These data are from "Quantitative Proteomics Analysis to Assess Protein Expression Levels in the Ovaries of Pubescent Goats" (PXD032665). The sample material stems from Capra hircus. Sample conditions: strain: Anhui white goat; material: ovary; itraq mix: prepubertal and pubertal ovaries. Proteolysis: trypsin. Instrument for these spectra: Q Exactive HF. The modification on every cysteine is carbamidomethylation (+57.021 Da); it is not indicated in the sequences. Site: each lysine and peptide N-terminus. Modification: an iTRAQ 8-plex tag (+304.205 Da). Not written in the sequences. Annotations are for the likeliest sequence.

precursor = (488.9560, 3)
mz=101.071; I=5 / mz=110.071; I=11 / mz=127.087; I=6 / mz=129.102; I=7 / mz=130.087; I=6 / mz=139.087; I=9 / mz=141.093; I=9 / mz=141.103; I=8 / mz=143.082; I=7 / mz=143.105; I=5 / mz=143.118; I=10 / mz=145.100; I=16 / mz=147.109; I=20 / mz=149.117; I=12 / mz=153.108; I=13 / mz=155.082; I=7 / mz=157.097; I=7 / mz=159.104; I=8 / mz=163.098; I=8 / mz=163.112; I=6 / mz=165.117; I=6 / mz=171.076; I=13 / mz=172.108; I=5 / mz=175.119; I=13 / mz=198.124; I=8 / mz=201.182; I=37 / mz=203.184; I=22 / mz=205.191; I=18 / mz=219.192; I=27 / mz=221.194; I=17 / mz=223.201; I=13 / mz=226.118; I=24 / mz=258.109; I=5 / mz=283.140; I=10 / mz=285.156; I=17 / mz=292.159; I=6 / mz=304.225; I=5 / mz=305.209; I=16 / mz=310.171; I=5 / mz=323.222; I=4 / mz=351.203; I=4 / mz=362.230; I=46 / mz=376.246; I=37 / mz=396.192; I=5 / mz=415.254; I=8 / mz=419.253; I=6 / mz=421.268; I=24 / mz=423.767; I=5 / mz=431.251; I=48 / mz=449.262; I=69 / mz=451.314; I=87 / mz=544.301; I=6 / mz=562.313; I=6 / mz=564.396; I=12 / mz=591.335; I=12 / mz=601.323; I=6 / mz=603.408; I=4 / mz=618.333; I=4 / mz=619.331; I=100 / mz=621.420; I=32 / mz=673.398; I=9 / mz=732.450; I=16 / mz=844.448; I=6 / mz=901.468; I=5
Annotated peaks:
- 451.314: y(1) +K
- 564.396: y(2) +I
- 621.420: y(3) +G
- 423.767: y(5)^2+ +PQ
- 362.230: b(1) +G
- 449.262: b(2) +S
- 562.313: b(3) +P[Oxidation]
- 619.331: b(4) +G
- 844.448: b(6) +PQ
- 901.468: b(7) +G
- 603.408: y(3)-18
- 732.450: y(4)-17
- 415.254: y(5)-17^2+
- 431.251: b(2)-18
- 544.301: b(3)-18
- 601.323: b(4)-18
- 421.268: a(2)
- 591.335: a(4)
- 127.087: int(GP-28)
- 143.082: int(P[Oxidation]G-28)
- 155.082: int(GP)
- 171.076: int(P[Oxidation]G)
- 226.118: int(PQ)
- 283.140: int(GPQ)
- 101.071: imm Q
- 305.209: tag ion
Suggested sequence: GSP[Oxidation]GPQGIK
Reliability: fairly confident, 90%
Calculated mass: 1463.8558 Da | Error: -6.5 ppm | Explained intensity: 57% | Bonds covered: 7 of 8 | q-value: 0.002 | Protein: Collagen type III alpha 1 chain (A0A8C2PK95) | Protein's organism: Capra hircus